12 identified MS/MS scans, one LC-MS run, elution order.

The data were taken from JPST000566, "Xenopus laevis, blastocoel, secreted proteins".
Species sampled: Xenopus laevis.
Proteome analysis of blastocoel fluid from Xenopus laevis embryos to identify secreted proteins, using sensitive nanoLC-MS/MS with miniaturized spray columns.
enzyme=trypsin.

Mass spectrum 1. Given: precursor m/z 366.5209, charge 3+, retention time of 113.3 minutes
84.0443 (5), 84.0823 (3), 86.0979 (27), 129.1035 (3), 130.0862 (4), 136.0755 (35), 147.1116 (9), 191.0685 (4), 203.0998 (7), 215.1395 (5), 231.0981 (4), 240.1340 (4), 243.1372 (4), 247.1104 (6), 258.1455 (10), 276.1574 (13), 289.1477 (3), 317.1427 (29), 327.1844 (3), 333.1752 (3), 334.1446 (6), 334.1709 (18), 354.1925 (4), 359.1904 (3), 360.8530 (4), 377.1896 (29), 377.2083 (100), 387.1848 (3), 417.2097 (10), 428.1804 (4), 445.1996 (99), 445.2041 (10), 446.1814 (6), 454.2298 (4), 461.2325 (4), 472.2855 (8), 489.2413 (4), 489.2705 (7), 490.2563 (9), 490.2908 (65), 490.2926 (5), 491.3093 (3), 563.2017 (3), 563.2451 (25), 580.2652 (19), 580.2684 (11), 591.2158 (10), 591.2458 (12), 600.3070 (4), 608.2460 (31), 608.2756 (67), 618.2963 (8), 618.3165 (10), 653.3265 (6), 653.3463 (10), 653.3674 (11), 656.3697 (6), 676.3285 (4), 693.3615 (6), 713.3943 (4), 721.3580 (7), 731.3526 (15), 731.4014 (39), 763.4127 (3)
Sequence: RC(cam)QYITEK (confident)
Elemental formula: C46H76N14O15S
Error: +6.7 ppm
Measured neutral mass: 1096.541 Da
Peak identities:
84.0443  imm. E-H2O
84.0823  imm. K-NH3
86.0979  imm. L/I
129.1035  y1-H2O
130.0862  y1-NH3
136.0755  imm. Y
147.1116  y1
215.1395  int(IT)
231.0981  int(TE)
258.1455  y2-H2O
276.1574  y2
289.1477  a2
317.1427  b2
327.1844  y5++
359.1904  y3-H2O
360.8530  precursor-NH3+++
377.2083  y3
417.2097  a3
428.1804  b3-NH3
445.1996  b3
472.2855  y4-H2O
490.2908  y4
580.2684  a4
591.2458  b4-NH3
608.2756  b4
653.3463  y5
693.3615  a5
721.3580  b5
763.4127  y6-H2O

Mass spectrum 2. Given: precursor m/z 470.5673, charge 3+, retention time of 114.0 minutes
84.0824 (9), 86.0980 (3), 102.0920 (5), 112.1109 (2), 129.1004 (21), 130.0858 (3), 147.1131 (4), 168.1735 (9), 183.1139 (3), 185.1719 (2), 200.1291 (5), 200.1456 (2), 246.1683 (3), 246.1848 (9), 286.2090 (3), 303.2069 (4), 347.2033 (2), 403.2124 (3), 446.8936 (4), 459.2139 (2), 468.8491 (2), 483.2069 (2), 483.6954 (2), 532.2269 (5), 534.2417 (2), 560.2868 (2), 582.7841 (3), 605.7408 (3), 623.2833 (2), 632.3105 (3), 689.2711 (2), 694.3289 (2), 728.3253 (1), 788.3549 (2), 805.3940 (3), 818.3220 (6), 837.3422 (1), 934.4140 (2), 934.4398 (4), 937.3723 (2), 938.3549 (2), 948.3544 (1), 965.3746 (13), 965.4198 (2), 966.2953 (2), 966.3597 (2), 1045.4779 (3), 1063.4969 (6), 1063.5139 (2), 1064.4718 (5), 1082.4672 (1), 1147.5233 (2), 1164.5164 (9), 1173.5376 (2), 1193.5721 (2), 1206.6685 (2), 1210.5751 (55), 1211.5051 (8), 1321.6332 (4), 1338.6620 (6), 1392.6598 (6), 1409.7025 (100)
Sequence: AKFEEC(cam)RNEVK (confident)
Elemental formula: C59H96N18O20S
Error: +2.2 ppm
Measured neutral mass: 1408.680 Da
Peak identities:
84.0824  imm. K-NH3
129.1004  y1-H2O
130.0858  y1-NH3
147.1131  y1
183.1139  b2-NH3
200.1456  b2
246.1848  y2
347.2033  b3
403.2124  y6++
446.8936  y10+++
459.2139  b4-NH3
532.2269  y8++
582.7841  b9++
623.2833  b10-H2O++
632.3105  b10++
788.3549  y6-NH3
805.3940  y6
934.4398  y7
1045.4779  y8-H2O
1063.4969  y8
1147.5233  b9-NH3
1164.5164  b9
1193.5721  y9-NH3
1210.5751  y9
1321.6332  y10-NH3
1338.6620  y10
1409.7025  precursor

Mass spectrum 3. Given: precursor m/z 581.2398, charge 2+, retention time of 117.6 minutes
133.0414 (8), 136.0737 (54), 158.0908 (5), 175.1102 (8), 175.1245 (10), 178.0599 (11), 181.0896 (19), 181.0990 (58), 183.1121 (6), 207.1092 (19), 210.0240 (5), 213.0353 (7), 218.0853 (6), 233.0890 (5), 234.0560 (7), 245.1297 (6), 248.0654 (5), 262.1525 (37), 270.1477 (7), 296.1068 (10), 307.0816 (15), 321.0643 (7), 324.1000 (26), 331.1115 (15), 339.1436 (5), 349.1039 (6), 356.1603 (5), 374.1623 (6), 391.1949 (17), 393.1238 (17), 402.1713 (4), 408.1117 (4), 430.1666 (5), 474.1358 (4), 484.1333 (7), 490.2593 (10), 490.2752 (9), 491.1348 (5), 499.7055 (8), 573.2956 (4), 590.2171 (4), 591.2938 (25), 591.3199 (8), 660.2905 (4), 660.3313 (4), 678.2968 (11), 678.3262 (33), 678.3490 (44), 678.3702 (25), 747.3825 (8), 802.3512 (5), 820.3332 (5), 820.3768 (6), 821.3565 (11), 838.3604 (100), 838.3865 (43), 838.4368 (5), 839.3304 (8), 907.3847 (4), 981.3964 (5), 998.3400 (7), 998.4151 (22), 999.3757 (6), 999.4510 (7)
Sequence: YC(cam)C(cam)STVESR (confident)
Elemental formula: C45H72N14O18S2
Error: +5.2 ppm
Measured neutral mass: 1160.465 Da
Peak identities:
133.0414  imm. C(cam)
136.0737  imm. Y
158.0908  y1-NH3
175.1245  y1
245.1297  y2-NH3
262.1525  y2
296.1068  a2
321.0643  int(C(cam)C(cam))
324.1000  b2
374.1623  y3-NH3
391.1949  y3
484.1333  b3
490.2593  y4
499.7055  y8++
573.2956  y5-H2O
591.3199  y5
660.3313  y6-H2O
678.3490  y6
820.3768  y7-H2O
821.3565  y7-NH3
838.3604  y7
981.3964  y8-NH3
998.4151  y8

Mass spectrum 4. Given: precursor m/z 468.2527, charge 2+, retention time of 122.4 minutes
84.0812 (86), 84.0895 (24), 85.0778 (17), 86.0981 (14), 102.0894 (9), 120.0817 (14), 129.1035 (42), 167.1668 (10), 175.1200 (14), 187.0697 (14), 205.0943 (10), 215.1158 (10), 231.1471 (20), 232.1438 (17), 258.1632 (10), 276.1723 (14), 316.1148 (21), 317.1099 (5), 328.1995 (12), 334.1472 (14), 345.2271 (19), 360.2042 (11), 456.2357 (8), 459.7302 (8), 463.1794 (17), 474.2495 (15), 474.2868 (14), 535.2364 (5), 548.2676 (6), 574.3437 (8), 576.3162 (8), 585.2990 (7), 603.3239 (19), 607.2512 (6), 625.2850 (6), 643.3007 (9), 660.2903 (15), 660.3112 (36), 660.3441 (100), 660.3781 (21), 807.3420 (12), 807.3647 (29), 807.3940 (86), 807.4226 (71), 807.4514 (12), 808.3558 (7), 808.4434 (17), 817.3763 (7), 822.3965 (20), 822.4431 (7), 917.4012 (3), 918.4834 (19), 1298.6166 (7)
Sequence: KFGEEIGR (confident)
Elemental formula: C41H66N12O13
Error: +3.9 ppm
Measured neutral mass: 934.491 Da
Peak identities:
84.0812  imm. K-NH3
86.0981  imm. L/I
120.0817  imm. F
175.1200  y1
215.1158  y2-NH3
232.1438  y2
258.1632  b2-H2O
276.1723  b2
316.1148  int(GEE)
328.1995  y3-NH3
334.1472  int(FGE)
345.2271  y3
459.7302  precursor-NH3++
463.1794  int(FGEE)
474.2495  y4
585.2990  y5-H2O
603.3239  y5
643.3007  y6-NH3
660.3441  y6
807.3940  y7

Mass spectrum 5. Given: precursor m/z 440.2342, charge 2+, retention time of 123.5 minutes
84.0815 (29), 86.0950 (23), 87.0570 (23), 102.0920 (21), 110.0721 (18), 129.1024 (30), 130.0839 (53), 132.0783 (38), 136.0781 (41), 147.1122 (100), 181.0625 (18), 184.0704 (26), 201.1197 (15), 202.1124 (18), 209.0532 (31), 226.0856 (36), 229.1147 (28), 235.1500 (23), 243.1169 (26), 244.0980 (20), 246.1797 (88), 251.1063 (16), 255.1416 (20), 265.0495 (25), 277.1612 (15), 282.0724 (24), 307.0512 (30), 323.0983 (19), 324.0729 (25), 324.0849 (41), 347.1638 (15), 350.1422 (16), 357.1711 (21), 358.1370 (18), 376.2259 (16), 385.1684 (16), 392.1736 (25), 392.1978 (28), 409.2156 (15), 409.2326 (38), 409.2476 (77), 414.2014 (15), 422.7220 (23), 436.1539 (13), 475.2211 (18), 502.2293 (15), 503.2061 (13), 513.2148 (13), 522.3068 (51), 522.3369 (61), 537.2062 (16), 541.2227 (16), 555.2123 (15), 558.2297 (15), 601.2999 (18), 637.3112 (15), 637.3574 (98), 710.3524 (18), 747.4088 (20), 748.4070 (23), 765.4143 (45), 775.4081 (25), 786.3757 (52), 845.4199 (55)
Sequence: NQDLYVK (confident)
Elemental formula: C39H62N10O13
Error: +4.6 ppm
Measured neutral mass: 878.454 Da
Peak identities:
84.0815  imm. K-NH3
86.0950  imm. L/I
87.0570  a1
129.1024  y1-H2O
130.0839  y1-NH3
136.0781  imm. Y
147.1122  y1
226.0856  b2-NH3
243.1169  b2
246.1797  y2
358.1370  b3
376.2259  int(LYV)
409.2476  y3
522.3369  y4
637.3574  y5
747.4088  y6-H2O
748.4070  y6-NH3
765.4143  y6

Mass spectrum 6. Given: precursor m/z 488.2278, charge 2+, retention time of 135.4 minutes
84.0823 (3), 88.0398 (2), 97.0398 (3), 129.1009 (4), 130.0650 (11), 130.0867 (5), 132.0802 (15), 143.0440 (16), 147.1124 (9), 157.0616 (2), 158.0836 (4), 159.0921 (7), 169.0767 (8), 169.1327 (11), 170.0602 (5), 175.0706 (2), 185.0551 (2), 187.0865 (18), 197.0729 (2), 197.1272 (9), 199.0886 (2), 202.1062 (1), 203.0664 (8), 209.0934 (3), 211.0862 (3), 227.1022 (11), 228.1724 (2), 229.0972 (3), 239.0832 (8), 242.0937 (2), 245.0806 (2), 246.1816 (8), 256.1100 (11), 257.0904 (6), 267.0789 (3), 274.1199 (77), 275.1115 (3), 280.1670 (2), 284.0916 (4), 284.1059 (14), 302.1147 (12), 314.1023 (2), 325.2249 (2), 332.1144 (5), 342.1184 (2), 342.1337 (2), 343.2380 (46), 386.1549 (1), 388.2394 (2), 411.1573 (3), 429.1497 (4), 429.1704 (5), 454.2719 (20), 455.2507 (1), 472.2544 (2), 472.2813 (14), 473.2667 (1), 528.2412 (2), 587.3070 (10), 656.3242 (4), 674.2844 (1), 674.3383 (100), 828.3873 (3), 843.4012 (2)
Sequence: DWSDEPVK (confident)
Elemental formula: C43H62N10O16
Error: +6.7 ppm
Measured neutral mass: 974.441 Da
Peak identities:
84.0823  imm. K-NH3
88.0398  a1
129.1009  y1-H2O
130.0867  y1-NH3
147.1124  y1
159.0921  imm. W
169.1327  int(PV-CO)
175.0706  int(SD-CO)
185.0551  int(SD-H2O)
197.1272  int(PV)
203.0664  int(SD)
209.0934  int(EP-H2O)
227.1022  int(EP)
228.1724  y2-H2O
245.0806  int(DE)
246.1816  y2
274.1199  a2
284.1059  b2-H2O
302.1147  b2
314.1023  int(SDE-H2O)
325.2249  y3-H2O
332.1144  int(SDE)
342.1337  int(DEP)
343.2380  y3
429.1704  int(SDEP)
454.2719  y4-H2O
455.2507  y4-NH3
472.2813  y4
587.3070  y5
656.3242  y6-H2O
674.3383  y6
843.4012  y7-NH3

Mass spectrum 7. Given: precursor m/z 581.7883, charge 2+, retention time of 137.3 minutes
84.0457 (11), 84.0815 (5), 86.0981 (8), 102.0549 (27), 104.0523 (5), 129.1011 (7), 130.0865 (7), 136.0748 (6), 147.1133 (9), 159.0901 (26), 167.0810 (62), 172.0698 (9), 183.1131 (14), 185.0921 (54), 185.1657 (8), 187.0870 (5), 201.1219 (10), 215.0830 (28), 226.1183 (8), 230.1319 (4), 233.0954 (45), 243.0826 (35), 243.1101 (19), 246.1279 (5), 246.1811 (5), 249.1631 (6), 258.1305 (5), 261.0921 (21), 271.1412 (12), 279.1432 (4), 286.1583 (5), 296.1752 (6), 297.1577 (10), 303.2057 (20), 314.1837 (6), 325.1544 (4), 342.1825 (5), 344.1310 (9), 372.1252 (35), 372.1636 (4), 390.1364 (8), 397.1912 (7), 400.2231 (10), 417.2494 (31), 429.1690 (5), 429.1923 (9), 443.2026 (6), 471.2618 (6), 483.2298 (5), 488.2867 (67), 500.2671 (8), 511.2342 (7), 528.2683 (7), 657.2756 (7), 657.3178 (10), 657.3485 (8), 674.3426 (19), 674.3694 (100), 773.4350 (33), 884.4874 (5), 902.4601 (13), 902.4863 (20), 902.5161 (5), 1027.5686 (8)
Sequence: EMEVWANGVK (confident)
Elemental formula: C51H79N13O16S
Error: +11.3 ppm
Measured neutral mass: 1161.562 Da
Peak identities:
84.0457  imm. E-H2O
84.0815  imm. K-NH3
102.0549  a1
104.0523  imm. M
129.1011  y1-H2O
130.0865  y1-NH3
147.1133  y1
159.0901  imm. W
172.0698  int(NG)
230.1319  int(WA-CO)
233.0954  a2
243.0826  b2-H2O
243.1101  int(ANG)
246.1811  y2
258.1305  int(WA)
261.0921  b2
271.1412  int(NGV)
286.1583  int(VW)
303.2057  y3
342.1825  int(ANGV)
372.1252  b3-H2O
372.1636  int(WAN)
390.1364  b3
400.2231  y4-NH3
417.2494  y4
429.1923  int(WANG)
471.2618  y5-NH3
488.2867  y5
657.2756  b5-H2O
657.3485  y6-NH3
674.3694  y6
773.4350  y7
902.4863  y8

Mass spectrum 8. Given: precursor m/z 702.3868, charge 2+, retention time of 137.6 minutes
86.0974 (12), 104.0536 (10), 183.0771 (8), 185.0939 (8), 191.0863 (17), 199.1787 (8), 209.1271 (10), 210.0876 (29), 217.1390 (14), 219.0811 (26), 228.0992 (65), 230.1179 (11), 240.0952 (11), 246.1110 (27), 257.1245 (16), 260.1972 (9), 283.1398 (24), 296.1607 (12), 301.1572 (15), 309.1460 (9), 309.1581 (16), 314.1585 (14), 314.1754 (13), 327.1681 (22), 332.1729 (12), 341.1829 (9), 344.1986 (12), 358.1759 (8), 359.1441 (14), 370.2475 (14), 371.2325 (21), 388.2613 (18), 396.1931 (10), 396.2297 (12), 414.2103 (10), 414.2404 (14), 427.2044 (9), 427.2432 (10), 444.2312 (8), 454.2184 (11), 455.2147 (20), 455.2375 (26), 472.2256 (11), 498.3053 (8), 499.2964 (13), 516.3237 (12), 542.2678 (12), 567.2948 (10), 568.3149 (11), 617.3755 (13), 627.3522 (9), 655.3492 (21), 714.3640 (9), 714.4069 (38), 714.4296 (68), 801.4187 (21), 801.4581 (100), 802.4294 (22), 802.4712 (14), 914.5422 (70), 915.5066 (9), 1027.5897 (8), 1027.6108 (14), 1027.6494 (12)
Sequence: GTSMLLSPTQQLK (confident)
Elemental formula: C60H106N16O20S
Error: +7.2 ppm
Measured neutral mass: 1402.759 Da
Peak identities:
86.0974  imm. L/I
104.0536  imm. M
228.0992  b3-H2O
246.1110  b3
260.1972  y2
309.1581  int(PTQ-H2O)
314.1585  int(SML-H2O)
327.1681  int(PTQ)
332.1729  int(SML)
358.1759  int(TQQ)
359.1441  b4-H2O
370.2475  y3-H2O
371.2325  y3-NH3
388.2613  y3
414.2103  int(SPTQ)
455.2375  int(PTQQ)
472.2256  b5-H2O
498.3053  y4-H2O
499.2964  y4-NH3
516.3237  y4
568.3149  int(PTQQL)
617.3755  y5
714.4069  y6
801.4581  y7
802.4712  y7 13C
914.5422  y8
1027.6108  y9

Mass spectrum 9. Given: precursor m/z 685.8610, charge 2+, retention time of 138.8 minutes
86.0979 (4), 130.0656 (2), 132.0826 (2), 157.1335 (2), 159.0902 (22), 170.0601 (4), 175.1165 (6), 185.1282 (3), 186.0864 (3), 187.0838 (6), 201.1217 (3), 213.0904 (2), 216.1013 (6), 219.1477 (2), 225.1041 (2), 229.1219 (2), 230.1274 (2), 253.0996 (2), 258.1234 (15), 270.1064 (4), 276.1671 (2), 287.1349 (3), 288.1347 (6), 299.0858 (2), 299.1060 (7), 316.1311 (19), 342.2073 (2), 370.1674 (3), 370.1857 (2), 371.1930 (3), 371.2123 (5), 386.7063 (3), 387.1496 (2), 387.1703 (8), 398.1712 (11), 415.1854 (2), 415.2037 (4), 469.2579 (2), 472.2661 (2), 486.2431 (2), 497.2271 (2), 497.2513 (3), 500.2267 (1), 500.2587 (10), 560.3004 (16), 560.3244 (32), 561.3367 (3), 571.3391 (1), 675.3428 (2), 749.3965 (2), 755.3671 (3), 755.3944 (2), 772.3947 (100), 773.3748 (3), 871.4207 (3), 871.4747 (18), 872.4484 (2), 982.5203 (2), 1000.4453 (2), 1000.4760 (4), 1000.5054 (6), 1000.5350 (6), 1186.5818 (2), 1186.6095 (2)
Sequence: LAWEVPDGQVTR (confident)
Elemental formula: C61H95N17O19
Error: +6.1 ppm
Measured neutral mass: 1369.707 Da
Peak identities:
86.0979  imm. L/I
157.1335  a2
159.0902  imm. W
175.1165  y1
185.1282  b2
186.0864  int(GQ)
201.1217  int(VT)
213.0904  int(PD)
229.1219  int(EV)
230.1274  int(AW-CO)
258.1234  int(AW)
270.1064  int(PDG)
276.1671  y2
288.1347  int(WE-CO)
316.1311  int(WE)
371.2123  b3
386.7063  y7++
387.1703  int(AWE)
398.1712  int(PDGQ)
415.2037  int(WEV)
486.2431  int(AWEV)
500.2587  b4
560.3244  y5
561.3367  y5 13C
675.3428  y6
755.3671  y7-NH3
772.3947  y7
871.4747  y8
982.5203  y9-H2O
1000.5054  y9
1186.5818  y10

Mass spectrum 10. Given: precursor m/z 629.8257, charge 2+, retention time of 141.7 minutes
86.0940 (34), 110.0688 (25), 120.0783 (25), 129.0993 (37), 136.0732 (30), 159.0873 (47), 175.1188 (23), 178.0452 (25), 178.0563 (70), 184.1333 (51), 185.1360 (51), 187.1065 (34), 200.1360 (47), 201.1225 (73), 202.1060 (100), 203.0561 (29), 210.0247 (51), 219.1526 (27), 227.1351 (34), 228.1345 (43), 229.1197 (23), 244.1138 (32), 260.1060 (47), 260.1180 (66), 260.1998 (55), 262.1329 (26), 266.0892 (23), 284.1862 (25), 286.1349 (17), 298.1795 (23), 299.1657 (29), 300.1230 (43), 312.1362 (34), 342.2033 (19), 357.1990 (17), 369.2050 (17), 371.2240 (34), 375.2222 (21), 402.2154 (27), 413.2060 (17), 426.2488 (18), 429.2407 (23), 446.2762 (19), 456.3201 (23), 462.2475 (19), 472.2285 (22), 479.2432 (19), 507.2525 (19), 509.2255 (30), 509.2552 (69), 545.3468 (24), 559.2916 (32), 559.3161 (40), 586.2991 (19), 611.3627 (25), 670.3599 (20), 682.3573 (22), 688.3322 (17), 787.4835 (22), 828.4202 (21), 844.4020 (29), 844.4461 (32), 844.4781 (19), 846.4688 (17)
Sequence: DIWGVEPSDLK (confident)
Elemental formula: C57H87N13O19
Error: +10.1 ppm
Measured neutral mass: 1257.637 Da
Peak identities:
86.0940  imm. L/I
201.1225  a2
229.1197  b2
260.1998  y2
357.1990  y3-H2O
375.2222  y3
462.2475  y4
472.2285  b4
507.2525  y9-NH3++
559.3161  y5
670.3599  y6-H2O
688.3322  y6
844.4461  y8

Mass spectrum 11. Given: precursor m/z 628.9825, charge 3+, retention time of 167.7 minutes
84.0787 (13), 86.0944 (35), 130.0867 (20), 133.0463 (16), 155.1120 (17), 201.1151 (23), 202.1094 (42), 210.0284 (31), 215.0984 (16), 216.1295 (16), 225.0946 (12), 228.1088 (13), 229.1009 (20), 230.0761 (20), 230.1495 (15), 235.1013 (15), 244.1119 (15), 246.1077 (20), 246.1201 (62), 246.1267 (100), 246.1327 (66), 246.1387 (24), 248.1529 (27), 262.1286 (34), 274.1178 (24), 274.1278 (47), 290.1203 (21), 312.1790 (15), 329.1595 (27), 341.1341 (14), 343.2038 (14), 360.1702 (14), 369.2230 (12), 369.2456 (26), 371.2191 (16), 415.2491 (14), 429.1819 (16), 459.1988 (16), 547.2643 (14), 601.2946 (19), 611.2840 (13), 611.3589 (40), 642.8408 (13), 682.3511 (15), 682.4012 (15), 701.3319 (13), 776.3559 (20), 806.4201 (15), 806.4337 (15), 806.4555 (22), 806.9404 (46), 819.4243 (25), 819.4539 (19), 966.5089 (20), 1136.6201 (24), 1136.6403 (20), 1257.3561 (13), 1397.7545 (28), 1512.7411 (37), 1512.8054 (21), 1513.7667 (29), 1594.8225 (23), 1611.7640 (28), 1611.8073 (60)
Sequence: C(cam)IVDNFGLFHSFSLTK (confident)
Elemental formula: C87H129N21O24S
Error: +0.9 ppm
Measured neutral mass: 1883.926 Da
Peak identities:
84.0787  imm. K-NH3
86.0944  imm. L/I
130.0867  y1-NH3
133.0463  a1
216.1295  y4-NH3++
230.1495  y2-H2O
246.1267  a2
248.1529  y2
274.1178  b2
459.1988  int(HSFS)
682.4012  y6
806.4201  y14++
819.4243  y7
966.5089  y8
1136.6201  y10
1397.7545  y12
1512.7411  y13
1513.7667  y13 13C
1594.8225  y14-NH3
1611.8073  y14

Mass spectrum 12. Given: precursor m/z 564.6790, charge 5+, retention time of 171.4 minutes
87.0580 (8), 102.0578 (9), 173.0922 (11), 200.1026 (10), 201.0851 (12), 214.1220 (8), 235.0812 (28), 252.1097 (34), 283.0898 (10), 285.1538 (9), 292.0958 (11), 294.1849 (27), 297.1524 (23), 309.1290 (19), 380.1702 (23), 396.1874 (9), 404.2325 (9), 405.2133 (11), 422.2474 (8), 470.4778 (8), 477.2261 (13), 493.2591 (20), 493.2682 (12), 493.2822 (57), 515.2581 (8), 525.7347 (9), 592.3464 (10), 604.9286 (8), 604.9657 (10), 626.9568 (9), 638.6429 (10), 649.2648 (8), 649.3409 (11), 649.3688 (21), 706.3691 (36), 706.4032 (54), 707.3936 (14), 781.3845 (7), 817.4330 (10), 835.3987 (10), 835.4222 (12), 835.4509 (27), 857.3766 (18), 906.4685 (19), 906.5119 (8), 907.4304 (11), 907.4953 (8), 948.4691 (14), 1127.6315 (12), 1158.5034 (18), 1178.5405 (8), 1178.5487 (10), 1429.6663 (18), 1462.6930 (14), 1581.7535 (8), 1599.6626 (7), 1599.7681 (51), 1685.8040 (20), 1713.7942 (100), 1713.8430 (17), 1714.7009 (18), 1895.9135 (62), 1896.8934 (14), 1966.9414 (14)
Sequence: NHGAPGDTDRHVGDLGNVTAEGGVAQFK (confident)
Elemental formula: C118H183N39O42
Error: +7.2 ppm
Measured neutral mass: 2818.359 Da
Peak identities:
87.0580  a1
102.0578  imm. E
173.0922  int(TA)
200.1026  int(AQ)
201.0851  int(AE)
214.1220  int(NV)
235.0812  b2-NH3
252.1097  b2
285.1538  int(LGN)
292.0958  b3-NH3
294.1849  y2
309.1290  b3
380.1702  b4
404.2325  y3-H2O
405.2133  y3-NH3
422.2474  y3
477.2261  b5
493.2822  y4
592.3464  y5
604.9657  b18+++
638.6429  b19+++
649.2648  b7
649.3688  y6
706.4032  y7
817.4330  y8-H2O
835.4222  y8
857.3766  b17++
906.4685  y9
948.4691  b19-H2O++
1158.5034  b11
1429.6663  b14
1581.7535  b16-H2O
1599.7681  b16
1685.8040  a17
1713.7942  b17
1895.9135  b19-H2O
1896.8934  b19-NH3
1966.9414  b20-H2O